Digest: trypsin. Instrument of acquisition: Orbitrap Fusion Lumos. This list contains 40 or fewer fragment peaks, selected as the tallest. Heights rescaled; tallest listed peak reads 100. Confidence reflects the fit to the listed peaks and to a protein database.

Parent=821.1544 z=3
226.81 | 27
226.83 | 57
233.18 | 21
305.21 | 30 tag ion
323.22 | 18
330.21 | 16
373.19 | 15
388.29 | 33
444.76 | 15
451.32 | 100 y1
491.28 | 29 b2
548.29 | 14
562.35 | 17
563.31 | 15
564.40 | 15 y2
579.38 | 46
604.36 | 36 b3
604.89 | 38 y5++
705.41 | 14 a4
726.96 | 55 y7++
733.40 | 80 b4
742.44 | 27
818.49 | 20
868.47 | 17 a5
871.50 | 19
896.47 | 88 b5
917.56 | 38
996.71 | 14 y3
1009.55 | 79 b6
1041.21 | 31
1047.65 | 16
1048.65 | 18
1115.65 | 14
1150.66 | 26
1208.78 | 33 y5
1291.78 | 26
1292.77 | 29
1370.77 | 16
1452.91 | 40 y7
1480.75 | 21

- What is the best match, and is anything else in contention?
  (tmtpro)-GQ(deam)IEYIPFPDK(tmtpro)LK(tmtpro)
Est. probability: 98%
Competing matches: none

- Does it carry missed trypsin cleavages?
  Count: 1. Location: after K11.

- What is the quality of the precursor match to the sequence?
  The calculated m/z is 821.1556, so the error is -1.5 ppm.

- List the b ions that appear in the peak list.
  b2, b3, b4, b5 and b6.